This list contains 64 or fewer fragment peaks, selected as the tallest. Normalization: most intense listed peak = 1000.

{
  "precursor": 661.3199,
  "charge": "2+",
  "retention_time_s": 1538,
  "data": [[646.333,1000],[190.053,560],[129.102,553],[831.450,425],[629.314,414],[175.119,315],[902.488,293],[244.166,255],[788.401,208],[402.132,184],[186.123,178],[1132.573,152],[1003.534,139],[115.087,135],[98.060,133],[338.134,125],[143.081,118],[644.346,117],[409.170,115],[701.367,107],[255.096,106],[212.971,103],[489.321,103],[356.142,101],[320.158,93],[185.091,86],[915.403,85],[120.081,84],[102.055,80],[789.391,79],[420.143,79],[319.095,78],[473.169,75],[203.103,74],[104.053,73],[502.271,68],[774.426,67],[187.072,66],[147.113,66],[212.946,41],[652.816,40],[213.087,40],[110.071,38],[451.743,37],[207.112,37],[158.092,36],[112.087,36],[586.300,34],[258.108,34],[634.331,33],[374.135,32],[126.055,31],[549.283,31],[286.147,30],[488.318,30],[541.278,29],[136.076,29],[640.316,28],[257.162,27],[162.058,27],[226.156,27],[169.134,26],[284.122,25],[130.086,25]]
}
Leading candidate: (ac)-M(ox)ETAGKPITC(cam)R
Confidence: 90%
Monoisotopic mass: 1320.6166 Da
Error: +6.5 ppm
Intensity explained: 58%
Backbone bonds with an ion: 8 of 10
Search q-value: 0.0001
Organism: Dreissena polymorpha
Observed mass: 1320.625 Da
Stretches of unproven order: I8-C10
Fragment assignments: 175.119 is y1; 549.283 is y4; 646.333 is y5; 774.426 is y6; 831.450 is y7; 902.488 is y8; 451.743 is y8(2+); 1003.534 is y9; 502.271 is y9(2+); 1132.573 is y10; 190.053 is b1; 319.095 is b2; 420.143 is b3; 158.092 is y1-NH3; 255.096 is b2-CH4SO; 356.142 is b3-CH4SO; 402.132 is b3-H2O; 473.169 is b4-H2O; 162.058 is a1; 629.314 is precursor-CH4SO(2+); 186.123 is internal GK; 226.156 is internal KP; 257.162 is internal AGK; 102.055 is imm. E; 104.053 is imm. M; 112.087 is imm. R-NH3

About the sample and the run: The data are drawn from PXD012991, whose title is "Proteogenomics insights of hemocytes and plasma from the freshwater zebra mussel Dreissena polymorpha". The sample was sourced from Dreissena polymorpha. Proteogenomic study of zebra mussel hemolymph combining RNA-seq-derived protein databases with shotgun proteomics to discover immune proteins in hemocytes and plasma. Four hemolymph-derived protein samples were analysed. Proteolytic enzyme: trypsin. The experiment used Q Exactive as its mass spectrometer.